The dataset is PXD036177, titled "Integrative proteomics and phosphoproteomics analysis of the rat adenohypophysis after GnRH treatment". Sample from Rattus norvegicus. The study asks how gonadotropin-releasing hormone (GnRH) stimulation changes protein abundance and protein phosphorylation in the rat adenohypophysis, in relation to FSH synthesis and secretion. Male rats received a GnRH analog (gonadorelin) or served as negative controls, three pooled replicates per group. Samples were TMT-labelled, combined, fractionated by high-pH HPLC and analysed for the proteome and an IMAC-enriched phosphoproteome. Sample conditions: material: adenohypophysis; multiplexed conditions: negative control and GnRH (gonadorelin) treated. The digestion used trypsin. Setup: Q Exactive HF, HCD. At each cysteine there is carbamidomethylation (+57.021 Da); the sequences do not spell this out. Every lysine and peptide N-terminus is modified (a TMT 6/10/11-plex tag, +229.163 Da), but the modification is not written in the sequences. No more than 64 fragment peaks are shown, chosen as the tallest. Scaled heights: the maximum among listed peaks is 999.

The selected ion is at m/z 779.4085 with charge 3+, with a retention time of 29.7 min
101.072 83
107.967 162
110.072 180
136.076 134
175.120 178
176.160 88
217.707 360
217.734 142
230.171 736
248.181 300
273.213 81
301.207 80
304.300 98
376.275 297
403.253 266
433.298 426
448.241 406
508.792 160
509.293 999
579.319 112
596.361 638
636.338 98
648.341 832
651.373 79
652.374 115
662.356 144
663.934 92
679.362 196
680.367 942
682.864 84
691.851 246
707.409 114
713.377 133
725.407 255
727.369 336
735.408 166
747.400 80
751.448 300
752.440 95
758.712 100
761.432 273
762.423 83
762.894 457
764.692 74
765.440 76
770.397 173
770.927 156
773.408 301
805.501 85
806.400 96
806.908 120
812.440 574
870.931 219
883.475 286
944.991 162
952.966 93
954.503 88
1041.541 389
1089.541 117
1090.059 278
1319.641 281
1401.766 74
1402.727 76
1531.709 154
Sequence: W(diox)KPDYDSAASEYGK 90%
PTMs: dioxidation on W1 | Elemental formula: C97[13C]12H161N20[15N]3O33 | Monoisotopic mass: 2335.1941 Da | Error: +4.1 ppm
Identified fragments: 376.28 (y1), 433.30 (y2), 596.36 (y3), 725.41 (y4), 812.44 (y5), 883.48 (y6), 954.50 (y7), 1041.54 (y8), 1319.64 (y10), 1531.71 (y12), 944.99 (y13 2+), 448.24 (b1), 805.50 (b2), 403.25 (b2 2+), 509.29 (b4 2+), 648.34 (b6 2+), 691.85 (b7 2+), 727.37 (b8 2+), 762.89 (b9 2+), 806.40 (b10 2+), 870.93 (b11 2+), 773.41 (precursor-H2O 3+), 136.08 (imm(Y)), 230.17 (whole tag), 806.91 (b10 2+ 13C)